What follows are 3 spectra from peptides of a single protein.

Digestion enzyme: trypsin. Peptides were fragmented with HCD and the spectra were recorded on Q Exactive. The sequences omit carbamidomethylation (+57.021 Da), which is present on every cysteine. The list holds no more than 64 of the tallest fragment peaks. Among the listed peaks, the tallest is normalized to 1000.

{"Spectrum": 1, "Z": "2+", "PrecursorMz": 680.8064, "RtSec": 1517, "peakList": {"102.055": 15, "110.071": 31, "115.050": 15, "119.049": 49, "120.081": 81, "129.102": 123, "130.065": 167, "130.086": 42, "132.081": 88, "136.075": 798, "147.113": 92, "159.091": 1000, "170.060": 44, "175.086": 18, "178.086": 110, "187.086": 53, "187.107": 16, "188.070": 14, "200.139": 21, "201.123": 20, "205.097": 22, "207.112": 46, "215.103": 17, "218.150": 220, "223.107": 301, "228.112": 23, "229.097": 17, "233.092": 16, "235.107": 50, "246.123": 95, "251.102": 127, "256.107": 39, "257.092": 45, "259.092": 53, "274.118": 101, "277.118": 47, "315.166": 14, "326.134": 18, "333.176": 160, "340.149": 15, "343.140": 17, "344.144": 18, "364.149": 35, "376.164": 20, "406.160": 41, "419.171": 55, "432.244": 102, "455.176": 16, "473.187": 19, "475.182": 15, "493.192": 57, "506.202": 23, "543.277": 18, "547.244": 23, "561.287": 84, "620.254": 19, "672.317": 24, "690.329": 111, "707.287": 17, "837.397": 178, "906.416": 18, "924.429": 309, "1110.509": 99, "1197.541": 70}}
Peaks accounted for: 147.113 y1 +K, 218.150 y2 +A, 333.176 y3 +D, 432.244 y4 +V, 561.287 y5 +E, 690.329 y6 +E, 837.397 y7 +F, 924.429 y8 +S, 1110.509 y9 +W, 1197.541 y10 +S, 251.102 b2 +YS, 129.102 y1-H2O, 130.086 y1-NH3, 200.139 y2-H2O, 201.123 y2-NH3, 315.166 y3-H2O, 543.277 y5-H2O, 672.317 y6-H2O, 906.416 y8-H2O, 547.244 y9-NH3(2+), 233.092 b2-H2O, 419.171 b3-H2O, 506.202 b4-H2O, 223.107 a2, 187.107 internal VD-CO, 207.112 internal SF-CO, 215.103 internal VD, 235.107 internal SF, 246.123 internal SW-CO, 256.107 internal SW-H2O, 259.092 internal EE, 274.118 internal SW, 277.118 internal FE, 326.134 internal EVD-H2O, 344.144 internal EVD, 364.149 internal SFE, 406.160 internal FEE, 473.187 internal EEVD, 493.192 internal SFEE, 102.055 Imm-E, 120.081 Imm-F, 136.075 Imm-Y, 159.091 Imm-W
Hits: {"YSWSFEEVDAK": 0.99}

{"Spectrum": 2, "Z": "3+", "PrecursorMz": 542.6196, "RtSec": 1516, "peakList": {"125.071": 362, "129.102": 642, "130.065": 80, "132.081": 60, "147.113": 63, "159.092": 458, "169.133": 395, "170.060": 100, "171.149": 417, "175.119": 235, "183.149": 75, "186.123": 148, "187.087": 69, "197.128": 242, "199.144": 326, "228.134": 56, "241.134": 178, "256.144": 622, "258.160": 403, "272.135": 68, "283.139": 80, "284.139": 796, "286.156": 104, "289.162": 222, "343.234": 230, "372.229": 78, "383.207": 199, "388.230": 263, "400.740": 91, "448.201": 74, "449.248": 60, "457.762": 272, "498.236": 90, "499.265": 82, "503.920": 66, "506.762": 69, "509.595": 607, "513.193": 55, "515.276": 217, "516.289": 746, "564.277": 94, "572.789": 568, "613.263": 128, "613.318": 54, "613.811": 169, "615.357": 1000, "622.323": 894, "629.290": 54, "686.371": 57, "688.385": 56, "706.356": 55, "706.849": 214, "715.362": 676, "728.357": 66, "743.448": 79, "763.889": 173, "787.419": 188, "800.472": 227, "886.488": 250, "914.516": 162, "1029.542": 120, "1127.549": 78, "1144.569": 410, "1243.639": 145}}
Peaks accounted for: 175.119 y1 +R, 289.162 y2 +N, 388.230 y3 +V, 516.289 y4 +Q, 615.357 y5 +V, 743.448 y6 +K, 372.229 y6(2+), 800.472 y7 +G, 400.740 y7(2+), 914.516 y8 +N, 457.762 y8(2+), 1029.542 y9 +D, 515.276 y9(2+), 1144.569 y10 +D, 572.789 y10(2+), 1243.639 y11 +V, 622.323 y11(2+), 715.362 y12(2+) +W, 763.889 y13(2+) +P, 509.595 y13(3+), 197.128 b2 +VP, 383.207 b3 +W, 272.135 y2-NH3, 499.265 y4-NH3, 449.248 y8-NH3(2+), 506.762 y9-NH3(2+), 1127.549 y10-NH3, 564.277 y10-NH3(2+), 613.318 y11-H2O(2+), 613.811 y11-NH3(2+), 706.356 y12-H2O(2+), 706.849 y12-NH3(2+), 169.133 a2, 186.123 internal GK, 228.134 internal VQ, 256.144 internal PW-CO, 258.160 internal WV-CO, 284.139 internal PW, 286.156 internal WV, 498.236 internal PWVD, 613.263 internal PWVDD, 159.092 Imm-W
Hits: {"VPWVDDNGKVQVNR": 0.99}

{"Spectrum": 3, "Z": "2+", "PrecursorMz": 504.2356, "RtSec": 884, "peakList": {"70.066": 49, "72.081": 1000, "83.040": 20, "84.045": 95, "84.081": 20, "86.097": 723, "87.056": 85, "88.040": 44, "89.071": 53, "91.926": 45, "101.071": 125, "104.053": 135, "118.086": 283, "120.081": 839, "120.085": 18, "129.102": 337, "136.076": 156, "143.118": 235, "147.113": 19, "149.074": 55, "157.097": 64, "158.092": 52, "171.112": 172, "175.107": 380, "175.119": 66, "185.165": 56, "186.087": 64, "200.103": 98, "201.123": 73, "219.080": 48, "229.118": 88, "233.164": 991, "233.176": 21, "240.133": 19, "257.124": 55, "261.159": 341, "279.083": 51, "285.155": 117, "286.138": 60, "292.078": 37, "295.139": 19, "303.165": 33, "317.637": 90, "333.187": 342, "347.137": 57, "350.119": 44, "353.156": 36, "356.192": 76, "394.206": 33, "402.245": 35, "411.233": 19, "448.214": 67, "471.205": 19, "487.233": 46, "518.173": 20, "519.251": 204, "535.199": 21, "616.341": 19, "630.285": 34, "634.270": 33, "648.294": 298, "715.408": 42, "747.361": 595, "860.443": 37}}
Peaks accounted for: 118.086 y1 +V, 175.107 y2 +G, 303.165 y3 +Q, 171.112 b2 +VA, 285.155 b3 +N, 356.192 b4 +A, 487.233 b5 +M, 634.270 b6 +M(+15.99), 157.097 y2-H2O, 286.138 y3-NH3, 143.118 a2, 257.124 internal ANA, 347.137 internal M(+15.99)AQ, 350.119 internal AMM(+15.99), 72.081 Imm-V, 84.045 Imm-Q-NH3, 87.056 Imm-N, 101.071 Imm-Q, 104.053 Imm-M
Hits: {"VANAMM(+15.99)AQGV": 0.90, "VANAM(+15.99)MAQGV": 0.05}

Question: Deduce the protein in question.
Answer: Glutamate dehydrogenase (Cthe_0374, A3DCD3, Acetivibrio thermocellus).

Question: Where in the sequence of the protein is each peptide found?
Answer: VPWVDDNGKVQVNR (62-75), YSWSFEEVDAK (388-398), VANAMMAQGV (435-444).

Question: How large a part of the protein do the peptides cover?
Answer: Residues covered: 35; residues in the protein: 444; coverage: 8%.